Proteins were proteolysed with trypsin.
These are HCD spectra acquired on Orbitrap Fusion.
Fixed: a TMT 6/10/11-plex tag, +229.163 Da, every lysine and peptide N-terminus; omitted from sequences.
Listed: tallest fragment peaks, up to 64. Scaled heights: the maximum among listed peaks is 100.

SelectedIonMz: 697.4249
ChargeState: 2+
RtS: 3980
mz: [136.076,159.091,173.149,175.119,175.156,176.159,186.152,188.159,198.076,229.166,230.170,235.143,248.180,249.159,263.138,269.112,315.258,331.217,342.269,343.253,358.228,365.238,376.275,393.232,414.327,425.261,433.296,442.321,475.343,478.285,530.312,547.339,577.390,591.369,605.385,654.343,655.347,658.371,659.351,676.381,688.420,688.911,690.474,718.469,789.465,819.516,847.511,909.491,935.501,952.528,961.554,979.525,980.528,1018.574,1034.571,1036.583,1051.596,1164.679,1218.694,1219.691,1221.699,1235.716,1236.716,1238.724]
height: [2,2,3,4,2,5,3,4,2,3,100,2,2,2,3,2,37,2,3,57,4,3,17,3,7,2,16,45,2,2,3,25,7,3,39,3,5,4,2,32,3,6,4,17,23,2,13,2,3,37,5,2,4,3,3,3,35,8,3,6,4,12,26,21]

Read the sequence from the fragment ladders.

Precursor m/z 697.4249 at 2+ works out to 1392.835 Da neutral mass.

y series, reading in from the C-terminus, initial value water plus a proton (19.018):
y1 376.275: +357.257 = K(+229.16)
y2 433.296: +57.021 = G
y3 547.339: +114.043 = N
y4 676.381: +129.042 = E
y5 789.465: +113.084 = L/I
y6 952.528: +163.063 = Y
y7 1051.596: +99.068 = V
Going from the last y ion to the whole peptide (MH+): 342.25 = L/I with the terminal +229.16

b series (read from the N-terminus; start 1.007, a proton):
b1 343.253: +342.246 = L/I with the terminal +229.16
b2 442.321: +99.068 = V
b3 605.385: +163.064 = Y
b4 718.469: +113.084 = L/I
b5 847.511: +129.042 = E
b6 961.554: +114.043 = N
b7 1018.574: +57.020 = G
End of the b ladder to MH+ - H2O: 357.26 = K(+229.16)

So the match is IVYIENGK, and its mass works out to 1392.838 Da. The mass differences alone cannot distinguish L from I.

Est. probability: 99%
Fragment assignments: 136.08: imm. Y; 230.17: cleaved tag; 235.14: internal-VY-CO; 263.14: internal-VY; 315.26: a1; 343.25: b1; 376.28: y1; 414.33: a2; 433.30: y2; 442.32: b2; 530.31: y3-NH3; 547.34: y3; 577.39: a3; 605.39: b3; 658.37: y4-H2O; 659.35: y4-NH3; 676.38: y4; 688.42: precursor-H2O++; 688.91: precursor-NH3++; 690.47: a4; 718.47: b4; 789.47: y5; 819.52: a5; 847.51: b5; 935.50: y6-NH3; 952.53: y6; 961.55: b6; 1018.57: b7; 1034.57: y7-NH3; 1051.60: y7